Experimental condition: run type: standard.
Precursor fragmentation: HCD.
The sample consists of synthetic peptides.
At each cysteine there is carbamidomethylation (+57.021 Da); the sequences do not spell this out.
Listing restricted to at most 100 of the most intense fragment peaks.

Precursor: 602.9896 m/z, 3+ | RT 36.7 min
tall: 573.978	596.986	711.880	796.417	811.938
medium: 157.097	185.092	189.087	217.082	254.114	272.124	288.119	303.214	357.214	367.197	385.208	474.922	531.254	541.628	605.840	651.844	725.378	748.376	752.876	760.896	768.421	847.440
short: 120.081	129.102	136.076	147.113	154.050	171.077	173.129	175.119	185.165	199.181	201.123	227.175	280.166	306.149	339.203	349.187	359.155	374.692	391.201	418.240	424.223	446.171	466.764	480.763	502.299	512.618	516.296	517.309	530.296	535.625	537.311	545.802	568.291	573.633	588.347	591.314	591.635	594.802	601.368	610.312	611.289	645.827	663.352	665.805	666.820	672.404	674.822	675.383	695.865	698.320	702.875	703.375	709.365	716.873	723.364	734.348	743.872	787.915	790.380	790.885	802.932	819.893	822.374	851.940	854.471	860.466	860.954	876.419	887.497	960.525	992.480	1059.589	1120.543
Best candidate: SPSLPDHLLVCAVDKR
How sure: 0.99
Calculated mass: 1805.9458 Da | Share of listed intensity explained: 64%
Peak identities: y1 175.119, y2 303.214, y3 418.240, y4 517.309, y5 588.347, y6 748.376, y6 2+ 374.692, y9 2+ 537.311, y10 2+ 605.840, y11 2+ 663.352, y12 2+ 711.880, y13 2+ 768.421, y13 3+ 512.618, y14 2+ 811.938, y14 3+ 541.628, y15 2+ 860.466, y15 3+ 573.978, b2 185.092, b3 272.124, b4 385.208, b7 734.348, b8 2+ 424.223, b9 2+ 480.763, b10 1059.589, b10 2+ 530.296, b11 2+ 610.312, b12 2+ 645.827, b14 2+ 752.876, y12-H2O 2+ 702.875, y14-H2O 2+ 802.932, b3-H2O 254.114, b4-H2O 367.197, b14-H2O 2+ 743.872, a2 157.097, a4 357.214, precursor-H2O 3+ 596.986, SL-CO internal 173.129, LL-CO internal 199.181, SL internal 201.123, LL internal 227.175, CAVD internal 446.171, PDHLLV internal 675.383, y12-H2O 2+ iso1 703.375